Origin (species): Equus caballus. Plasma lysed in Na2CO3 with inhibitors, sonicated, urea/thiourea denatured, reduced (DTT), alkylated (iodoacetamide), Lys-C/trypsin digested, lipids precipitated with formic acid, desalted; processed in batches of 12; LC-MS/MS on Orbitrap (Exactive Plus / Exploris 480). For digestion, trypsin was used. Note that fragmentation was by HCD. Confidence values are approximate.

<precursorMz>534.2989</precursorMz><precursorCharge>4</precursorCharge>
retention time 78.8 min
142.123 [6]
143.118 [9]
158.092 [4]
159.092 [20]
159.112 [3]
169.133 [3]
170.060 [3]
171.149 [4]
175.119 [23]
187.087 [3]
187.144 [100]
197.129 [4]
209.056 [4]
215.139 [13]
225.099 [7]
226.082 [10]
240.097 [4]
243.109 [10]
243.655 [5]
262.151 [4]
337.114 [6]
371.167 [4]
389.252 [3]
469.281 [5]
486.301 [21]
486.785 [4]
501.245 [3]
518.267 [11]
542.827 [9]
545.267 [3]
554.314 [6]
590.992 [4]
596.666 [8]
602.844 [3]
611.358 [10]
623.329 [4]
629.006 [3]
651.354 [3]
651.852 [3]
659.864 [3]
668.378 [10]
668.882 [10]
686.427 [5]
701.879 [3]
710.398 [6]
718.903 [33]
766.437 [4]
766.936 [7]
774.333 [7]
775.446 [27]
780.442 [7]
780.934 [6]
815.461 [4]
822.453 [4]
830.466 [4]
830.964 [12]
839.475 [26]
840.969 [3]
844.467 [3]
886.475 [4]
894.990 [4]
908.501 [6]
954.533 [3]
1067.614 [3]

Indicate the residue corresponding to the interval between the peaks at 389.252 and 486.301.
Difference 97.049, in line with proline (P) (residue mass 97.053).

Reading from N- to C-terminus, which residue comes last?
R (arginine).

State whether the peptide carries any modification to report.
No, there is none to report.

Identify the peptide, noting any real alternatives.
1. TLNQQLTNHIRESLPTLR - 99%

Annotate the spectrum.
158.092 (y1-NH3), 175.119 (y1), 187.144 (a2), 197.129 (b2-H2O), 215.139 (b2), 243.109 (int(NQ)), 243.655 (y4 2+), 371.167 (int(NQQ)), 389.252 (y3), 469.281 (y4-NH3), 486.301 (y4), 542.827 (y9 2+), 602.844 (y10-NH3 2+), 611.358 (y10 2+), 651.354 (b11-H2O 2+), 651.852 (b11-NH3 2+), 659.864 (y11-NH3 2+), 668.378 (y11 2+), 668.882 (y11 2+ iso1), 686.427 (y6), 718.903 (y12 2+), 766.437 (y13-H2O 2+), 766.936 (y13-NH3 2+), 775.446 (y13 2+), 815.461 (y7), 830.466 (y14-H2O 2+), 830.964 (y14-NH3 2+), 839.475 (y14 2+), 894.990 (y15-NH3 2+), 954.533 (y8-NH3), 1067.614 (y9-NH3)